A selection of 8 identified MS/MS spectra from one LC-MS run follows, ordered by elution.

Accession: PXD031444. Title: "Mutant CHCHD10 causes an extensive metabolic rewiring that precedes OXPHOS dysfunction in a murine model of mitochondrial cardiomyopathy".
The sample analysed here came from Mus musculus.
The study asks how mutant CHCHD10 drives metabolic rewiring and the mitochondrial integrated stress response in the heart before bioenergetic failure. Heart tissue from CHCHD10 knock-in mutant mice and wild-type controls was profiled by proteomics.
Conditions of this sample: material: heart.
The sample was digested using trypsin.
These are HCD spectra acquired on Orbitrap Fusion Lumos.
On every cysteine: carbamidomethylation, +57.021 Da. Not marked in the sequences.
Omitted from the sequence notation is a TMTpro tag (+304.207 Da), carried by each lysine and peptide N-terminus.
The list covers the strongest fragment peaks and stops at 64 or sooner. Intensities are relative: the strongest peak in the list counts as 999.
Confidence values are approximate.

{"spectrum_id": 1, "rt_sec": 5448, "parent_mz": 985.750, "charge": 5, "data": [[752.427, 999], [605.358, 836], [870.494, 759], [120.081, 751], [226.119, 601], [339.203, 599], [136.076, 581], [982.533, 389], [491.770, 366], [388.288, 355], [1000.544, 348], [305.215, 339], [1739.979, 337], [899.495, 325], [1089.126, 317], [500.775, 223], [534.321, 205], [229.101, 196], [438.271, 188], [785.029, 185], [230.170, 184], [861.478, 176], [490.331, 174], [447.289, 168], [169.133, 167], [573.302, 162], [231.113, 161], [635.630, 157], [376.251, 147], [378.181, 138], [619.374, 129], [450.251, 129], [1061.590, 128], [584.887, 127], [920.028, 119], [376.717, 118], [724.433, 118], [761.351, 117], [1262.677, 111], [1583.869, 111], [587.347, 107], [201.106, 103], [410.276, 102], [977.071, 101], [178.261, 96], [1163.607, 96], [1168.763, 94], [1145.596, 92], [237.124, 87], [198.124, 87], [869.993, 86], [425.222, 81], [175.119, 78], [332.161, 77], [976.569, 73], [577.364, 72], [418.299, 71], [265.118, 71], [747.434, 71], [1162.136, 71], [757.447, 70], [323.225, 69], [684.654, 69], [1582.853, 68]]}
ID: AASAFFTYVSLNQEGKPMPVPQLVPETEDEKKR isolated at M+1 (0.95)
Formula: C198[13C]28H360N46[15N]8O64S
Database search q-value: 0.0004
Explained peaks:
* 752.43 = b5
* 605.36 = b4
* 870.49 = y9^2+
* 120.08 = F immonium
* 226.12 = internal PQ
* 339.20 = internal PQL
* 136.08 = Y immonium
* 982.53 = b7-18
* 1000.54 = b7
* 305.22 = intact tag
* 1739.98 = y9
* 899.50 = b6
* 1089.13 = y13^2+
* 534.32 = b3
* 229.10 = internal PM
* 438.27 = internal VPQL
* 490.33 = internal GK
* 447.29 = b2
* 376.25 = b1
* 619.37 = internal EGK
* 584.89 = y4^2+
* 920.03 = y10^2+
* 724.43 = a5
* 1262.68 = b9
* 1583.87 = b32^3+
* 587.35 = b4-18
* 201.11 = internal PM-28
* 977.07 = y11^2+ M+1
* 1163.61 = b8
* 1168.76 = y4
* 1145.60 = b8-18
* 237.12 = internal TY-28
* 198.12 = internal PQ-28
* 425.22 = internal PMPV
* 175.12 = y1
* 976.57 = y11^2+
* 577.36 = a4
* 265.12 = internal TY
* 747.43 = internal QEGK
* 1162.14 = b16^2+
* 757.45 = y7^2+

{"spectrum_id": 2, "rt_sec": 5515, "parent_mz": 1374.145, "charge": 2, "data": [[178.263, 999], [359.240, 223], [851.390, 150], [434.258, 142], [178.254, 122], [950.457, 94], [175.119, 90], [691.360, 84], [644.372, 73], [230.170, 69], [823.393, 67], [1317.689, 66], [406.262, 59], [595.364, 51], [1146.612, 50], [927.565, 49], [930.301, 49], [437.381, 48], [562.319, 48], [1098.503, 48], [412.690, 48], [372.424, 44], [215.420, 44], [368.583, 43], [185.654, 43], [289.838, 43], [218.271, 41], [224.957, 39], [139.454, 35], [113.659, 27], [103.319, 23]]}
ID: EGAECVFCGDECTGLLLGDLAR isolated at M+1 (0.90)
Formula: C108[13C]7H185N29[15N]2O40S3
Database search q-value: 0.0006
Explained peaks:
* 359.24 = y3
* 851.39 = b5
* 434.26 = b1
* 950.46 = b6
* 175.12 = y1
* 691.36 = b4
* 644.37 = y6
* 823.39 = a5
* 1317.69 = y12
* 406.26 = a1
* 927.57 = y9
* 562.32 = b3

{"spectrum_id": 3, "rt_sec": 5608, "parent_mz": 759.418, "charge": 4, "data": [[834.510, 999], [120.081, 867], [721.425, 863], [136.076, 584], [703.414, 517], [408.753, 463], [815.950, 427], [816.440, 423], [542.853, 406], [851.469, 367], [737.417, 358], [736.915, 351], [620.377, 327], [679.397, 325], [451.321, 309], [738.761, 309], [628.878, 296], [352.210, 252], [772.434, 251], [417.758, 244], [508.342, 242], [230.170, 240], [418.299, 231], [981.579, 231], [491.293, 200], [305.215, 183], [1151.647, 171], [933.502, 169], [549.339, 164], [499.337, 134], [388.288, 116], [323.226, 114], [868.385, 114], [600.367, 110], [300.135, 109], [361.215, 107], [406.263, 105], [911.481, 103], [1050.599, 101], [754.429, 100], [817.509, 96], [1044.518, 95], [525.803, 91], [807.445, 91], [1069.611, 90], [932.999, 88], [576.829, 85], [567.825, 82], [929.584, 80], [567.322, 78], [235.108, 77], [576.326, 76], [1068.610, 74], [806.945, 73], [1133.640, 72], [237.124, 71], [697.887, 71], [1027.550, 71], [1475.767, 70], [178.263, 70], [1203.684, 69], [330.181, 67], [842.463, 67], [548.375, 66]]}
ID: LMATLFSTYASADTGDSGKGK isolated at M+1 (0.99)
Formula: C115[13C]21H220N26[15N]6O42S
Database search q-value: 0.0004
Explained peaks:
* 834.51 = b5
* 120.08 = F immonium
* 721.43 = b4
* 136.08 = Y immonium
* 703.41 = b4-18
* 815.95 = y11^2+
* 542.85 = y5^2+
* 851.47 = y12^2+
* 737.42 = y9^2+ M+1
* 736.92 = y9^2+
* 620.38 = b3
* 679.40 = y8^2+
* 451.32 = y1
* 628.88 = y7^2+
* 772.43 = y10^2+
* 508.34 = y2
* 418.30 = b1
* 981.58 = b6
* 305.22 = intact tag
* 1151.65 = b8-18
* 933.50 = y13^2+ M+1
* 549.34 = b2
* 499.34 = y4^2+
* 600.37 = y6^2+
* 1050.60 = b7-18
* 807.45 = y11-18^2+ M+1
* 1069.61 = b7 M+1
* 933.00 = y13^2+
* 235.11 = internal FS
* 1068.61 = b7
* 806.95 = y11-18^2+
* 842.46 = y12-18^2+

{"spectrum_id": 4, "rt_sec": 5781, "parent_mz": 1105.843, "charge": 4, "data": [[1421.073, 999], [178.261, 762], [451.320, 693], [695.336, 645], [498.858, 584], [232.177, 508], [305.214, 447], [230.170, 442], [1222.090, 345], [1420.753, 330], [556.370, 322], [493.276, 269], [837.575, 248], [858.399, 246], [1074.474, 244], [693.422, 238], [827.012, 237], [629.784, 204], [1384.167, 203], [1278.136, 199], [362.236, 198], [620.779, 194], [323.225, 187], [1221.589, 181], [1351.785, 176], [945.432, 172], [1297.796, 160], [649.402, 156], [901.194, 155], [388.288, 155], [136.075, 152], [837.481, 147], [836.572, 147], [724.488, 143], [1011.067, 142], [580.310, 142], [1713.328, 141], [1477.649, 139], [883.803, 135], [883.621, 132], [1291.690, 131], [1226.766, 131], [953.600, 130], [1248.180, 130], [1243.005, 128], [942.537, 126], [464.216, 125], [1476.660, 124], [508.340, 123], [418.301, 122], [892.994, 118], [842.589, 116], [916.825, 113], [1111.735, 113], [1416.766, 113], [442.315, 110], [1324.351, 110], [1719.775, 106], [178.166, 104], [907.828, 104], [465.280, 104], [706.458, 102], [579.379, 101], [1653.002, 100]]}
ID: GMSDYSETTAEIEPVERLEIPDLELADDLKK isolated at M+1 (0.99)
Formula: C175[13C]21H319N39[15N]6O66S
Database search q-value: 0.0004
Explained peaks:
* 451.32 = y1
* 695.34 = b4
* 498.86 = y3^2+
* 305.21 = intact tag
* 1222.09 = b19^2+ M+1
* 556.37 = y4^2+
* 493.28 = b2
* 858.40 = b5
* 1074.47 = b7
* 827.01 = y9^2+
* 1384.17 = b22^2+
* 1278.14 = b20^2+
* 362.24 = b1
* 1221.59 = b19^2+
* 945.43 = b6
* 1297.80 = y6
* 649.40 = y6^2+
* 901.19 = y18^3+
* 136.08 = Y immonium
* 580.31 = b3
* 883.62 = y2
* 1226.77 = y5
* 1476.66 = b11
* 1111.74 = y4
* 442.32 = y2^2+
* 465.28 = a2
* 1653.00 = y9

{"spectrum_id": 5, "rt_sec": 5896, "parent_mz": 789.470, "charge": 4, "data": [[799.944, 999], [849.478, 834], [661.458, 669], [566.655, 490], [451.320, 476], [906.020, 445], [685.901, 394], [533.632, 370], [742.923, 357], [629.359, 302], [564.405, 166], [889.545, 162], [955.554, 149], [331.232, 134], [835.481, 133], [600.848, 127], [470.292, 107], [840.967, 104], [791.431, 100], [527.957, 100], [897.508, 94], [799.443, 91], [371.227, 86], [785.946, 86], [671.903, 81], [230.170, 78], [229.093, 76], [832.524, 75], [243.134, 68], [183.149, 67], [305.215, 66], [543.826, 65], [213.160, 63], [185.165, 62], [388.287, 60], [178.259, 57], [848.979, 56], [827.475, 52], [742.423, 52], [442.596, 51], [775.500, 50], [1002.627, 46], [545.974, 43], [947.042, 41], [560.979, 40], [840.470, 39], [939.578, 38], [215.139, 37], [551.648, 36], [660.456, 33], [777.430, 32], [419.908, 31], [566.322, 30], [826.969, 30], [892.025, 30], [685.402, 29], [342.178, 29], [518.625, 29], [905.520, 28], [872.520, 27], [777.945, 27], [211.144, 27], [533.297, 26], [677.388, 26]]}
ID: KSDFNGLNNVLVIELGGNPLK isolated at M+1 (0.99)
Formula: C124[13C]21H240N30[15N]6O40
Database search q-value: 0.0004
Explained peaks:
* 799.94 = b9^2+
* 849.48 = b10^2+
* 661.46 = y3
* 451.32 = y1
* 906.02 = b11^2+
* 685.90 = b7^2+
* 742.92 = b8^2+
* 629.36 = b6^2+
* 564.41 = y2
* 889.55 = y6
* 955.55 = b12^2+
* 331.23 = y3^2+
* 600.85 = b5^2+
* 470.29 = b3^2+
* 840.97 = b10-17^2+
* 791.43 = b9-17^2+
* 897.51 = b11-17^2+
* 229.09 = internal NN
* 832.52 = y5
* 243.13 = internal IE
* 183.15 = internal PL-28
* 305.22 = intact tag
* 543.83 = b4^2+
* 213.16 = internal VL
* 185.17 = internal VL-28
* 775.50 = y4
* 1002.63 = y7
* 947.04 = b12-17^2+
* 840.47 = b10-18^2+
* 939.58 = b3
* 215.14 = internal IE-28
* 342.18 = internal LNN
* 872.52 = y6-17
* 211.14 = internal PL
* 677.39 = b7-17^2+

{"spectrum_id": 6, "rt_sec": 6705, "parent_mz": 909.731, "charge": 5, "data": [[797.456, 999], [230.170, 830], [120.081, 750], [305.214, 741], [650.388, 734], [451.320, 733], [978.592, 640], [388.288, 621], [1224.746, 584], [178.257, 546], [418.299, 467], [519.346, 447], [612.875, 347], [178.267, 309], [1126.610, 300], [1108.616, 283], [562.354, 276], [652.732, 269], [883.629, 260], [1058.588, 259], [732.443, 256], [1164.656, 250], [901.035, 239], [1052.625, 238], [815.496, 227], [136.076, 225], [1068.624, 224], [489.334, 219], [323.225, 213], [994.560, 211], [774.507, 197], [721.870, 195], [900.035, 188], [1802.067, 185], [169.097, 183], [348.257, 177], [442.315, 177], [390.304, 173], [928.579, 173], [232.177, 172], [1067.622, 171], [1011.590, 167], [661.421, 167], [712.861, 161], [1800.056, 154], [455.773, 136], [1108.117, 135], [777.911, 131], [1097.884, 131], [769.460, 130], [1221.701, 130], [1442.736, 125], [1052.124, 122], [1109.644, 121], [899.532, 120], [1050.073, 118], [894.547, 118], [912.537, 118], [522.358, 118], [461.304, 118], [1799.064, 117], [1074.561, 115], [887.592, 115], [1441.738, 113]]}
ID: LTMFLTDSNNIKEVLLFPAMKPEDKK isolated at M+1 (0.85); alternatively LTMFLTDSNN(+0.98)IKEVLLFPAMKPEDKK (0.05)
Either deamidation, or the instrument picked a heavier isotope.
Formula: C177[13C]35H349N37[15N]10O55S2
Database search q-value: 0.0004
Explained peaks for the first candidate:
* 797.46 = b4
* 120.08 = F immonium
* 305.21 = intact tag
* 650.39 = b3
* 451.32 = y1
* 978.59 = y9^2+
* 1224.75 = y5
* 418.30 = b1
* 519.35 = b2
* 612.88 = y5^2+
* 1126.61 = b7
* 1108.62 = b14^2+ M+1
* 562.35 = internal KE
* 652.73 = y9^3+
* 883.63 = y2
* 1058.59 = b13^2+
* 732.44 = internal PAMK
* 1164.66 = b15^2+
* 1052.63 = y10^2+ M+1
* 774.51 = internal IKEV
* 169.10 = internal PA
* 442.32 = y2^2+
* 390.30 = a1
* 1011.59 = b6
* 661.42 = internal KEV
* 1108.12 = b14^2+
* 769.46 = a4
* 1442.74 = b10 M+1
* 1052.12 = y10^2+
* 1050.07 = b13-17^2+
* 894.55 = y7^2+
* 1441.74 = b10

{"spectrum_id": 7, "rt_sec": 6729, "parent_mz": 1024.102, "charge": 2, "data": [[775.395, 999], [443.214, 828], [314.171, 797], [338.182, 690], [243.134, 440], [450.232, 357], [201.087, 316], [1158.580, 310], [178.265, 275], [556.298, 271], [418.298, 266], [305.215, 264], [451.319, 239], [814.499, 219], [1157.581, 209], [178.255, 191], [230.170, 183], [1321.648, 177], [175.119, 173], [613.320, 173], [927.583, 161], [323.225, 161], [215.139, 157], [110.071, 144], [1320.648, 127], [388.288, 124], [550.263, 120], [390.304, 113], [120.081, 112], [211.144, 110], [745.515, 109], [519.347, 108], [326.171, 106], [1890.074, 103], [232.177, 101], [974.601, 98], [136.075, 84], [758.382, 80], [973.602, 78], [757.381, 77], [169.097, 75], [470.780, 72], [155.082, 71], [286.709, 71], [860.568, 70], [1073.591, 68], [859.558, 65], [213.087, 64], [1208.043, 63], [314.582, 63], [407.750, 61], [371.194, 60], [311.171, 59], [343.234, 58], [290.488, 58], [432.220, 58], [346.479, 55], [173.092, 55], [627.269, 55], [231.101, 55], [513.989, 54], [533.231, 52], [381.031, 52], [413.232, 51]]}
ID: LTLLNNPLSIIPDYR isolated at M+1 (0.99)
Formula: C88[13C]7H157N21[15N]2O26
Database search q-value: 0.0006
Explained peaks:
* 338.18 = y2
* 418.30 = b1
* 305.22 = intact tag
* 175.12 = y1
* 550.26 = y4
* 390.30 = a1
* 745.52 = b4
* 519.35 = b2
* 974.60 = b6 M+1
* 136.08 = Y immonium
* 973.60 = b6
* 860.57 = b5 M+1
* 1073.59 = y9
* 859.56 = b5
* 533.23 = y4-17

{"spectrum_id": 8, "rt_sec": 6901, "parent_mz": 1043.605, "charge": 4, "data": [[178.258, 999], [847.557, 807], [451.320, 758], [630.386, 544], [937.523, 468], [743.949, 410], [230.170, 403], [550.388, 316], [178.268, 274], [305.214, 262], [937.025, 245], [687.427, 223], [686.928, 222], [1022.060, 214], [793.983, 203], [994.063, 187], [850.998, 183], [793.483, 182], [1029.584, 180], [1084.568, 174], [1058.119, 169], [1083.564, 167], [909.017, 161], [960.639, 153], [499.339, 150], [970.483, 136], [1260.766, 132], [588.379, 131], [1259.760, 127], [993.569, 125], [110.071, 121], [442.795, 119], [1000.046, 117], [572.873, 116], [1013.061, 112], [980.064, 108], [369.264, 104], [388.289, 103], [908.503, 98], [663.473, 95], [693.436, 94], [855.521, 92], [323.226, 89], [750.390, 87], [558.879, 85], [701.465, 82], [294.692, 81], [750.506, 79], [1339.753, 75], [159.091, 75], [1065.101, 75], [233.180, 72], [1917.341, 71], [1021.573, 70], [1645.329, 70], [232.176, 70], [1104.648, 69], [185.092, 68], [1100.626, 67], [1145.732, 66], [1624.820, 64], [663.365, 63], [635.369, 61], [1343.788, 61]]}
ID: KFLFDLNVDDGLAALGYSKDDIPSLVK isolated at M+1 (0.99)
Formula: C168[13C]28H313N35[15N]8O54
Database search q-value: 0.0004
Explained peaks:
* 847.56 = y5
* 451.32 = y1
* 630.39 = b5^2+
* 937.52 = b11^2+ M+1
* 743.95 = b7^2+
* 550.39 = y2
* 305.21 = intact tag
* 937.03 = b11^2+
* 687.43 = b6^2+ M+1
* 686.93 = b6^2+
* 793.98 = b8^2+ M+1
* 994.06 = b12^2+ M+1
* 851.00 = b9^2+
* 793.48 = b8^2+
* 960.64 = y6
* 499.34 = b3^2+
* 1260.77 = b5 M+1
* 1259.76 = b5
* 993.57 = b12^2+
* 442.80 = b2^2+
* 572.87 = b4^2+
* 369.26 = b1^2+
* 908.50 = b10^2+
* 663.47 = y3
* 855.52 = y10^2+
* 750.51 = y4
* 185.09 = internal PS
* 663.37 = internal KDD
* 635.37 = internal SKD